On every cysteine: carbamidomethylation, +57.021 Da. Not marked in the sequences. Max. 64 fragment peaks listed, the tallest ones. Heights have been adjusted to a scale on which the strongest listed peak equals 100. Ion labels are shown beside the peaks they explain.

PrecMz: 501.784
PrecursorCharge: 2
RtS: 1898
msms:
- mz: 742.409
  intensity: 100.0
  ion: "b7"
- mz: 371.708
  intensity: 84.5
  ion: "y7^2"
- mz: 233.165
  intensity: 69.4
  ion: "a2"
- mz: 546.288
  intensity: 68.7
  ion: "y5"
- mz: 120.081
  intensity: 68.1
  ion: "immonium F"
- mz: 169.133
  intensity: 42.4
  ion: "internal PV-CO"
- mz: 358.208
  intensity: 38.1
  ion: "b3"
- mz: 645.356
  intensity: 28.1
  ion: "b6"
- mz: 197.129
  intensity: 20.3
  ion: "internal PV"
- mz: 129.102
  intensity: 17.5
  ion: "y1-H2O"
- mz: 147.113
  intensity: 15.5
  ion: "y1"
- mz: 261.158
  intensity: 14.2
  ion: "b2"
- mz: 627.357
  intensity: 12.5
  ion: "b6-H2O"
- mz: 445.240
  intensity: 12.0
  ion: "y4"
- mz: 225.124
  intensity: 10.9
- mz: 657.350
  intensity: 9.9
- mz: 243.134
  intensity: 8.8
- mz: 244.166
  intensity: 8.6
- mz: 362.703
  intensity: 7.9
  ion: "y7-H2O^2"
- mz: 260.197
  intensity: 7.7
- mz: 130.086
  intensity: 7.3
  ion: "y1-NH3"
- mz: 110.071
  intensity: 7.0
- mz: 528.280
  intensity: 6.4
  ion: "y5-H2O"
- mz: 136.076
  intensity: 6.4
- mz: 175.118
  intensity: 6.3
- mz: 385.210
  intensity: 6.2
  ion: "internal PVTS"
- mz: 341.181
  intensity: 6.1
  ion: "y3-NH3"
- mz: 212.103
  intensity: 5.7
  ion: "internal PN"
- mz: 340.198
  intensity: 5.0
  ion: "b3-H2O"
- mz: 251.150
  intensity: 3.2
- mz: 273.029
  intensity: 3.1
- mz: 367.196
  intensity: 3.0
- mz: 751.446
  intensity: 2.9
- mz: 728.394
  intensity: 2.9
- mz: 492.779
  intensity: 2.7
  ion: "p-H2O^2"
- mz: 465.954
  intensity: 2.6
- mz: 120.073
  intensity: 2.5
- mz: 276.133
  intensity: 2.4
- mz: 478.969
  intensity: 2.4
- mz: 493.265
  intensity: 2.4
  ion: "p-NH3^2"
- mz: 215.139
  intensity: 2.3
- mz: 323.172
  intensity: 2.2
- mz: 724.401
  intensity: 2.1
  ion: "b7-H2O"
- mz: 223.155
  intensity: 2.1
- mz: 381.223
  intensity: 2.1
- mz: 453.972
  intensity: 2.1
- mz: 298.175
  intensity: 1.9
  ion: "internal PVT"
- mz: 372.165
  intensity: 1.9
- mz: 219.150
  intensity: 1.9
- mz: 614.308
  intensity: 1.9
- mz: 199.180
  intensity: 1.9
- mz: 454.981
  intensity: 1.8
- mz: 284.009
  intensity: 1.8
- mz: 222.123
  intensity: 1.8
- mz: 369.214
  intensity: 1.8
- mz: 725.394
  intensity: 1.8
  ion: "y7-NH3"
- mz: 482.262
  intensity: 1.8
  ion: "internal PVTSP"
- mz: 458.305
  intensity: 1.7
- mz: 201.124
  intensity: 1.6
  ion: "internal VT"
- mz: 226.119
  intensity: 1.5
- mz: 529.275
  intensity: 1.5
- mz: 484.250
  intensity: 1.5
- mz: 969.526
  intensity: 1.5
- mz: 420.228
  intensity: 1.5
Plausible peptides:
#1 FLPVTSPNK, very high
Modifications: none
Molecular formula: C47H75N11O13
Theoretical neutral mass: 1001.5546 Da
Share of listed intensity explained: 84%
Bond coverage: 7 of 8
Taxon: Homo sapiens
Precursor neutral mass: 1001.553 Da
Residues whose order the peaks leave open: F1-L2

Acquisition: Species of origin: Homo sapiens. Frag. method: HCD.